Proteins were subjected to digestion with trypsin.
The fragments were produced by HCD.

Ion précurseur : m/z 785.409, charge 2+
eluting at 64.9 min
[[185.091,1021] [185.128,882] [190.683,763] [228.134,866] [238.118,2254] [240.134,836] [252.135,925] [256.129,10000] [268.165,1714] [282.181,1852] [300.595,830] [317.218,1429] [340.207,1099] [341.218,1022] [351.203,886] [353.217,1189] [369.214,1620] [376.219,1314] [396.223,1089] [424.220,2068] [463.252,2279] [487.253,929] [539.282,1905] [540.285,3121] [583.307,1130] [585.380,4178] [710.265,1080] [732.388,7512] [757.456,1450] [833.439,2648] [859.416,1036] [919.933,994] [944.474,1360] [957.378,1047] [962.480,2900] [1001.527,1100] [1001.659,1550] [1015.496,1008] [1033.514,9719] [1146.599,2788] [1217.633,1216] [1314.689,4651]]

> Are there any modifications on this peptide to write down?
No, nothing to report.

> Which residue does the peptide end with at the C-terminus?
It is lysine (K).

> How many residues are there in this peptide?
Its length is 17 residues.

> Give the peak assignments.
376.219 y4
463.252 y5
732.388 y8
833.439 y9
962.480 y10
1033.514 y11
1146.599 y12
1217.633 y13
1314.689 y14
256.129 b3
424.220 b5
944.474 y10-18
1015.496 y11-18
238.118 b3-18
228.134 a3
396.223 a5
185.091 int. SP
185.128 int. AI
282.181 int. PAI
353.217 int. PAIA
369.214 int. SPAI
583.307 int. PAIAET

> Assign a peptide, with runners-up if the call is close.
1. PASPAIAETPATSSAAK (prob. 0.98)

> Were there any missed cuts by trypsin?
None.